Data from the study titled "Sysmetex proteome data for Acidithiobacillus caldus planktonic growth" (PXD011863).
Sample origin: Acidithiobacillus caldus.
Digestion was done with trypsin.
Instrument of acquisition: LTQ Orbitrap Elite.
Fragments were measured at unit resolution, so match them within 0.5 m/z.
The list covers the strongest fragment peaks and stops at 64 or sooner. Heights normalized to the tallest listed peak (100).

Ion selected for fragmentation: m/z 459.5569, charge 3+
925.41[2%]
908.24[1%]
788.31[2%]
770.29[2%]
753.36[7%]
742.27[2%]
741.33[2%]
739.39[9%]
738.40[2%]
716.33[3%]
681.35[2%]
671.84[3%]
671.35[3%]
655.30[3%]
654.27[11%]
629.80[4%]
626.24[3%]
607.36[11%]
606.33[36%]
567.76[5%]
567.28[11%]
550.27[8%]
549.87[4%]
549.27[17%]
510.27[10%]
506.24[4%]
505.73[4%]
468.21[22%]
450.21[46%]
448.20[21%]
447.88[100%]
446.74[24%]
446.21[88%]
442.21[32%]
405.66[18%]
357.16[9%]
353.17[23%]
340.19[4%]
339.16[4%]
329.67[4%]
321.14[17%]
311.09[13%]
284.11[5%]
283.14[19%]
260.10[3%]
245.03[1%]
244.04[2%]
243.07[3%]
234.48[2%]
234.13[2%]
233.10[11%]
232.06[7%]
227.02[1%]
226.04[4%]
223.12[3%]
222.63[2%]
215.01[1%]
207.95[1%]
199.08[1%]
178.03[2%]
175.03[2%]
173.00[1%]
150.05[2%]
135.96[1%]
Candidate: ENNQWRDISSK - 99%
Mods: none
Monoisotopic mass: 1375.6480 Da
From protein: Glutathione peroxidase (BAE30_08340, A0A1E7YVQ0)
Position in protein: 20-30
Neutral mass: 1375.649 Da
Marked peaks:
925.41[2%] (b7-H2O)
908.24[1%] (unknown)
788.31[2%] (unknown)
770.29[2%] (unknown)
753.36[7%] (unknown)
742.27[2%] (unknown)
741.33[2%] (unknown)
739.39[9%] (unknown)
738.40[2%] (unknown)
716.33[3%] (unknown)
681.35[2%] (unknown)
671.84[3%] (unknown)
671.35[3%] (unknown)
655.30[3%] (b5-H2O isotope)
654.27[11%] (b5-H2O)
629.80[4%] (unknown)
626.24[3%] (unknown)
607.36[11%] (unknown)
606.33[36%] (unknown)
567.76[5%] (unknown)
567.28[11%] (y9++)
550.27[8%] (unknown)
549.87[4%] (unknown)
549.27[17%] (y5)
510.27[10%] (y8++)
506.24[4%] (unknown)
505.73[4%] (unknown)
468.21[22%] (b4-H2O)
450.21[46%] (unknown)
448.20[21%] (unknown)
447.88[100%] (unknown)
446.74[24%] (unknown)
446.21[88%] (y7++)
442.21[32%] (unknown)
405.66[18%] (b6-H2O++)
357.16[9%] (unknown)
353.17[23%] (y6++)
340.19[4%] (b3-H2O)
339.16[4%] (unknown)
329.67[4%] (unknown)
321.14[17%] (y3)
311.09[13%] (unknown)
284.11[5%] (unknown)
283.14[19%] (unknown)
260.10[3%] (unknown)
245.03[1%] (unknown)
244.04[2%] (unknown)
243.07[3%] (unknown)
234.48[2%] (unknown)
234.13[2%] (unknown)
233.10[11%] (unknown)
232.06[7%] (unknown)
227.02[1%] (unknown)
226.04[4%] (b2-H2O)
223.12[3%] (unknown)
222.63[2%] (unknown)
215.01[1%] (unknown)
207.95[1%] (unknown)
199.08[1%] (unknown)
178.03[2%] (unknown)
175.03[2%] (unknown)
173.00[1%] (unknown)
150.05[2%] (unknown)
135.96[1%] (unknown)